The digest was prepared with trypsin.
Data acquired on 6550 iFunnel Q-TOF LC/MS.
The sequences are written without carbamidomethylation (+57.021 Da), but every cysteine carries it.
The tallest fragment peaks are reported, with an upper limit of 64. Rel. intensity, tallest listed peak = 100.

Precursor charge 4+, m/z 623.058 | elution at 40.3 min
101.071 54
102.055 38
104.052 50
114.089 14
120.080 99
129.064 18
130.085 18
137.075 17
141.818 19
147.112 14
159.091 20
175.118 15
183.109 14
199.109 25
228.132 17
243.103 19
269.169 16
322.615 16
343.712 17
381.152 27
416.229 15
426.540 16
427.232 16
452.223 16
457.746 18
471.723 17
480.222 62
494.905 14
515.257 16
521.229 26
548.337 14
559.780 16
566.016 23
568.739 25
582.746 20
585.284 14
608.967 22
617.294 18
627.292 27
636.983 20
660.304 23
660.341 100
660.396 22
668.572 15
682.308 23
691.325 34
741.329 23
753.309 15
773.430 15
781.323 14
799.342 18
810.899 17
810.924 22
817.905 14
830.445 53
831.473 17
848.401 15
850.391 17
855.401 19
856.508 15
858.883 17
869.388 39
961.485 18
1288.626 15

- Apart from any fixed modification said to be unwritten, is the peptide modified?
  Nope.

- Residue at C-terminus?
  It is lysine (K).

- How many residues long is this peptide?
  22 residues in total.

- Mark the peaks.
  * 147.112 = y1
* 660.341 = y6
* 773.430 = y7
* 830.445 = y8
* 961.485 = y9
* 810.924 = y15++
* 381.152 = b3
* 480.222 = b4
* 627.292 = b5
* 741.329 = b6
* 869.388 = b7
* 691.325 = b12++
* 858.883 = b15++
* 130.085 = y1-NH3
* 850.391 = b15-NH3++
* 452.223 = a4
* 199.109 = int. PT
* 228.132 = int. LN
* 101.071 = imm Q
* 104.052 = imm M
* 120.080 = imm F
* 159.091 = imm W

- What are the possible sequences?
  1) HQDVFNQPTLNSFMGLGQAAWK	very strong, 99%

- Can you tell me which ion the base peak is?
  Peak m/z 660.341 -> y6: the last 6 residues (GQAAWK), charge 1+.

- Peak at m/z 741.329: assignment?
  m/z 741.329: b6, the first 6 residues (HQDVFN), charge 1+.

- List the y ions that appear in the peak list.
  y1, y6, y7, y8, y9 and y15.